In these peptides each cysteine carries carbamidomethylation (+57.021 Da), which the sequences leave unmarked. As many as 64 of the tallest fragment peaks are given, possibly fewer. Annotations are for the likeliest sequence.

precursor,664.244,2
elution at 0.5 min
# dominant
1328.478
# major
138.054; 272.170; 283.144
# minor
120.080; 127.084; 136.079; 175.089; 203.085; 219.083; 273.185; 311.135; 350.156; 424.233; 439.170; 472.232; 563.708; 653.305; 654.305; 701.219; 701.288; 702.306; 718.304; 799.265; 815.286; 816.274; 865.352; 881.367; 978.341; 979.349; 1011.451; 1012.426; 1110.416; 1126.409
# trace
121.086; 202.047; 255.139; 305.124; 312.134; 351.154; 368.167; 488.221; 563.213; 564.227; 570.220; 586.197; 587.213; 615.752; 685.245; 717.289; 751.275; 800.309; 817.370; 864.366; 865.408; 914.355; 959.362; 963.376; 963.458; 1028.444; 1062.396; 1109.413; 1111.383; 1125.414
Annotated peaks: y2 +PR 272.170, y3 +S[+79.9663] 439.170, y4 +M[+15.9949] 586.197, y5 +D 701.219, y6 +N 815.286, y7 +Y 978.341, y8 +F 1125.414, y8(2+) 563.213, b2 +AM 203.085, b3 +F 350.156, y4-H3PO4 488.221, y6-H3PO4 717.289, y6-CH4SO 751.275, a2 175.089, immonium F 120.080, immonium F M+1 121.086
Match: AMFYNDM[+15.9949]S[+79.9663]PR
Conf.: 0.90
Next best: AM[+15.9949]FYNDMS[+79.9663]PR (0.10)
The fragments leave the site open.
Calculated mass: 1326.4774 Da; Share of listed intensity explained: 27%; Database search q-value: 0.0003; Neutral mass: 1326.473 Da

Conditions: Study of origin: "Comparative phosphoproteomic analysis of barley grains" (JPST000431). Sample conditions: organism: Hordeum vulgare; material: seed embryo; extract: phosphopeptide enrichment (HAMMOC). Digestion of the proteins employed trypsin. Acquired on TripleTOF 5600.